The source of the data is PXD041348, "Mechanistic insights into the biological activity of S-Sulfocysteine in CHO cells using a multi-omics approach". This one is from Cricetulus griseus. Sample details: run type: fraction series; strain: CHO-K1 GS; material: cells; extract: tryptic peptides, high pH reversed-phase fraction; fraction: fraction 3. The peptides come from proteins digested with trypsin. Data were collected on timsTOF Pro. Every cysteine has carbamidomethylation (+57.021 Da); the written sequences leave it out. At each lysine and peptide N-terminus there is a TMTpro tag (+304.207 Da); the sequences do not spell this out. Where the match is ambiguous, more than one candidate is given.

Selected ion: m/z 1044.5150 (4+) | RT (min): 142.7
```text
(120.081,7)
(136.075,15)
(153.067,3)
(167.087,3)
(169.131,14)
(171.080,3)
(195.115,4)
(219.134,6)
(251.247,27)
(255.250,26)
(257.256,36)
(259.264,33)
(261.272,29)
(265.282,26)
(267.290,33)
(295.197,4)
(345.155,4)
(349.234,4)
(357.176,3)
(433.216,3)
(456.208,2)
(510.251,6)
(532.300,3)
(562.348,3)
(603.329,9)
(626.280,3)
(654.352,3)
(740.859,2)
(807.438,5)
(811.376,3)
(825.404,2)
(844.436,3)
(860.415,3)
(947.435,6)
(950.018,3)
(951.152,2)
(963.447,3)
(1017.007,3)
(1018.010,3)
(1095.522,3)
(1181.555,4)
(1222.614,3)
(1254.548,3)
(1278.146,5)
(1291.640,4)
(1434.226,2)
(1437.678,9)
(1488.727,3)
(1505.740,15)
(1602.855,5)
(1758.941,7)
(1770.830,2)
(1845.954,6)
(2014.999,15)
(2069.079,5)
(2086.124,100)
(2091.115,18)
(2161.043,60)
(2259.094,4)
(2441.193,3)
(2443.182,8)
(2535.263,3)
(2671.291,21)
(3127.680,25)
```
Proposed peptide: SPPSAGYLVMVSHGASADEPPSLDPVQSFSQEAVNSGR 90%
PTMs: only the fixed ones | Molecular formula: C174[13C]7H281N47[15N]2O62S | Theoretical neutral mass: 4174.0238 Da | Mass error: +1.7 ppm | Explained intensity: 23% | Measured neutral mass: 4174.031 Da | Stretches of unproven order: S1-G14, D18-E19, P20-L23, P25-Q27, S28-S30, Q31-E32, A33-V34, N35-R38
Marked peaks: immonium F 120.08 | immonium Y 136.08 | y4 433.22 | y6 603.33 | b14++ 844.44 | y8 860.42 | y11 1181.56 | b23++ 1278.15 | y14-NH3 1488.73 | y14 1505.74 | b15 1758.94 | b16 1845.95 | y19 2015.00 | b19 2161.04 | y21 2259.09